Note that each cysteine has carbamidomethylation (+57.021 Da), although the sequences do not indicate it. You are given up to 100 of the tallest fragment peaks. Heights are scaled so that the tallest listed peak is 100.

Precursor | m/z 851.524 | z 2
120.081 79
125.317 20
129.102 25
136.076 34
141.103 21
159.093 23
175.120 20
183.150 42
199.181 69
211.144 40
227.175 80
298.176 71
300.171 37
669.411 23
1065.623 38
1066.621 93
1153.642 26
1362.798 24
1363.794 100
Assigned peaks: 175.120 (y1), 669.411 (y7), 1065.623 (y10), 1362.798 (y13), 227.175 (b2), 199.181 (a2), 298.176 (PLS internal), 159.093 (W immonium)
Possible peptides:
1. LLLPLSPLWGAVAVPR (about even, 45%)
2. LLLPISPLWGAVAVPR (about even, 45%)

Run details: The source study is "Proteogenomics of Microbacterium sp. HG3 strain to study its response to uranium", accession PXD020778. Organism(s): Microbacterium sp. Sample details: strain: HG3. The proteins were cleaved with trypsin. Measurements were performed with Q Exactive HF as the instrument.